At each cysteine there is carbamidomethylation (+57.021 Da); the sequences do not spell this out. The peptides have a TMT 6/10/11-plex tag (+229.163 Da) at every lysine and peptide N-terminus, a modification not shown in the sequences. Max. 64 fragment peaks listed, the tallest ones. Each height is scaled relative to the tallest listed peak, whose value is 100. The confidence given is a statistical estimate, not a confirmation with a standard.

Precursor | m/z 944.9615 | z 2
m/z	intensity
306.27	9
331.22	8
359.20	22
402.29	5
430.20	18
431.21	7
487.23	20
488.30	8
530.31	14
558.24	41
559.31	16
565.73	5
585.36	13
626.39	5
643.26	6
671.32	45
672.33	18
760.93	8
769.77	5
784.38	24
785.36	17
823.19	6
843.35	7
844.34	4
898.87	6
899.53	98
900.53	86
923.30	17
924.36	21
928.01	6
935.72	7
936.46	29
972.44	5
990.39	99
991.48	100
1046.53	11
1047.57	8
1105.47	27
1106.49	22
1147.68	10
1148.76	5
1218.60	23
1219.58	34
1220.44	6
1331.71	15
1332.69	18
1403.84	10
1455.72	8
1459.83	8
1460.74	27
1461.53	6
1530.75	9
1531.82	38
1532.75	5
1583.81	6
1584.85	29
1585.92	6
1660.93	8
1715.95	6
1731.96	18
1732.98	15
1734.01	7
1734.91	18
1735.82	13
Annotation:
* 306.27 = y2+
* 331.22 = a1+
* 359.20 = b1+
* 402.29 = a2+
* 430.20 = b2+
* 431.21 = b2+ isotope
* 487.23 = b3+
* 488.30 = b3+ isotope
* 530.31 = a4+
* 558.24 = b4+
* 559.31 = b4+ isotope
* 643.26 = a5+
* 671.32 = b5+
* 672.33 = b5+ isotope
* 784.38 = b6+
* 843.35 = y6+
* 844.34 = y6+ isotope
* 899.53 = b7+
* 972.44 = y7-H2O+
* 990.39 = y7+
* 1046.53 = b8+
* 1047.57 = b8+ isotope
* 1105.47 = y8+
* 1106.49 = y8+ isotope
* 1147.68 = b9+
* 1148.76 = b9+ isotope
* 1218.60 = y9+
* 1331.71 = y10+
* 1459.83 = y12+
* 1530.75 = y13+
* 1583.81 = b12+
Top candidate: EAGAIIDFTCFEMR (confidence 0.99)
Modified residues: only the fixed ones
Theoretical neutral mass: 1887.9062 Da
Matched intensity: 51%
Bond coverage: 10 of 13
Source protein: Beta-amylase (PAPYR_7290, A0ABQ8UFY0)
Position in protein: 336-349

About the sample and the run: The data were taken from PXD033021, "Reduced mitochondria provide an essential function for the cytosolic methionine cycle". The sample was sourced from Paratrimastix pyriformis. Experimental condition: material: cells; tmt channels: differential centrifugation subcellular fractions (LOPIT). Protein cleavage by trypsin. Acquisition details: instrument Orbitrap Fusion, fragmentation CID. Fragment tolerance: 0.5 m/z.